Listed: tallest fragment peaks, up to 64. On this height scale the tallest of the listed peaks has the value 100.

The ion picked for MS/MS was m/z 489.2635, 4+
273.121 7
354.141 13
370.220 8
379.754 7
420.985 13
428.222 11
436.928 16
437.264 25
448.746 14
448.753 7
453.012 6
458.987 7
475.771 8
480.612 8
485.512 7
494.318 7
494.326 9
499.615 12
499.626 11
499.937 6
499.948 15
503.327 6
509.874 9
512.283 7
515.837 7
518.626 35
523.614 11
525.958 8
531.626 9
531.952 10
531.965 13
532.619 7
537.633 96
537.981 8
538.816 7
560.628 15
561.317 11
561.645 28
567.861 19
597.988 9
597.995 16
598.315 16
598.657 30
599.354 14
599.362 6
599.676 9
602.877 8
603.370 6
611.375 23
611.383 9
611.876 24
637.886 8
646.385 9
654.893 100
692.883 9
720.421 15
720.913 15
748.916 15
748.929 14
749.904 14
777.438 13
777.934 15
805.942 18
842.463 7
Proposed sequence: GSQAGGGMSSFKTRVKSRI
Conf.: firm
Molecular formula: C81H140N28O26S; Precursor mass error: +1.8 ppm; Bond coverage: 11 of 18; Organism: Mus musculus; Precursor neutral mass: 1953.025 Da
Matched peaks:
* 503.327 = y4
* 379.754 = y6++ +RV
* 494.326 = y8++ +KT
* 567.861 = y9++ +F
* 611.375 = y10++ +S
* 654.893 = y11++ +S
* 436.928 = y11+++
* 720.421 = y12++ +M
* 480.612 = y12+++
* 748.916 = y13++ +G
* 499.615 = y13+++
* 777.438 = y14++ +G
* 518.626 = y14+++
* 805.942 = y15++ +G
* 537.633 = y15+++
* 561.317 = y16+++ +A
* 273.121 = b3 +GSQ
* 646.385 = y11-NH3++
* 437.264 = y11+++ 13C
* 499.948 = y13+++ 13C
* 611.876 = y10++ 13C
* 777.934 = y14++ 13C

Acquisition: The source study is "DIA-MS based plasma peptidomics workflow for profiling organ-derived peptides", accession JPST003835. Species sampled: Mus musculus. The sample: material: muscle; extract: endogenous peptide extract. The peptides went into the measurement without being digested by a protease. Which instrument? timsTOF HT.